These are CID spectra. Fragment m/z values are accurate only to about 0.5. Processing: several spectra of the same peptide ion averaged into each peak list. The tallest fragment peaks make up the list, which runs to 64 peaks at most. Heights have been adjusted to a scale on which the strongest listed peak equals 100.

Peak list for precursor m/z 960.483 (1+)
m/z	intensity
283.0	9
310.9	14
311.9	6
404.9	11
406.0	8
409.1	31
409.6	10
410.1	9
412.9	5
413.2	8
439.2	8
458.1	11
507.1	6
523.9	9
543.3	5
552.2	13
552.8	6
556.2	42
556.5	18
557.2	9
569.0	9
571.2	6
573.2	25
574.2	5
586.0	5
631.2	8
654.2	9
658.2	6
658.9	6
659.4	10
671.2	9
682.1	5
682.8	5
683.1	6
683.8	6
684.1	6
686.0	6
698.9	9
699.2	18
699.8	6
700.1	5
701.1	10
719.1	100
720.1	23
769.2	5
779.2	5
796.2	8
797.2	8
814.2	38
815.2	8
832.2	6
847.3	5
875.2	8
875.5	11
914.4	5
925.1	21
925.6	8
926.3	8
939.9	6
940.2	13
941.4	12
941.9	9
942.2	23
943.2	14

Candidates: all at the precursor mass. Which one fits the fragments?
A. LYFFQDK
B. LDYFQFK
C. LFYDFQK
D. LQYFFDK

Which one? D, LQYFFDK. Matched b and y ion counts: 5 for A, 3 for B, 4 for C and 8 for D.

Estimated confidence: 99%
Annotation: 409.1 y3 | 552.2 b4 | 556.2 y4 | 671.2 a5 | 699.2 b5 | 719.1 y5 | 720.1 y5 iso1 | 796.2 b6-18 | 814.2 b6 | 815.2 b6 iso1